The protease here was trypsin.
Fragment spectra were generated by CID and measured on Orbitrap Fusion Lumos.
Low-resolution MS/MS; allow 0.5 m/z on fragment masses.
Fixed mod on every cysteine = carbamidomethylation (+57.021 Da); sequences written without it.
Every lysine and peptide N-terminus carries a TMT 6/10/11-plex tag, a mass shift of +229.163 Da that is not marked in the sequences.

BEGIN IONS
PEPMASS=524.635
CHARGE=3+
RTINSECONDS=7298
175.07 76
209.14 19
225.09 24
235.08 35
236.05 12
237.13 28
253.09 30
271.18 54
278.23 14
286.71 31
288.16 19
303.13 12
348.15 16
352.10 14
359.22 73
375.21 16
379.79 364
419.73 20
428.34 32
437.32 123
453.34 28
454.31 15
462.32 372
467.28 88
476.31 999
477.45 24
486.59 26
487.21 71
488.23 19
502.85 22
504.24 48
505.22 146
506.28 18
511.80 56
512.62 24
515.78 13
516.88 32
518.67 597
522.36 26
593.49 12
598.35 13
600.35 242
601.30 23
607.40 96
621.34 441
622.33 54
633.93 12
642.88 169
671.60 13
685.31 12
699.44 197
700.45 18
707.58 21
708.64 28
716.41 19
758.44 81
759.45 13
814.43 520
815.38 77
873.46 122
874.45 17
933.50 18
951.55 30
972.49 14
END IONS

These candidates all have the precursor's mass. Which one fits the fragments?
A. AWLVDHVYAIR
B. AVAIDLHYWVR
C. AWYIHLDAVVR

(A)

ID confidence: 99%
Annotated peaks: 175.07 [y1] | 359.22 [y3] | 522.36 [y4] | 621.34 [y5] | 758.44 [y6] | 379.79 [y6 2+] | 873.46 [y7] | 437.32 [y7 2+] | 972.49 [y8] | 600.35 [b3] | 699.44 [b4] | 814.43 [b5] | 951.55 [b6] | 476.31 [b6 2+] | 607.40 [b8 2+] | 642.88 [b9 2+] | 271.18 [y2-NH3] | 504.24 [y4-H2O] | 505.22 [y4-NH3] | 428.34 [y7-H2O 2+] | 467.28 [b6-H2O 2+] | 516.88 [b7-H2O 2+] | 518.67 [precursor-H2O 3+] | 506.28 [y4-NH3 isotope] | 601.30 [b3 isotope] | 622.33 [y5 isotope] | 700.45 [b4 isotope] | 759.45 [y6 isotope] | 815.38 [b5 isotope] | 874.45 [y7 isotope]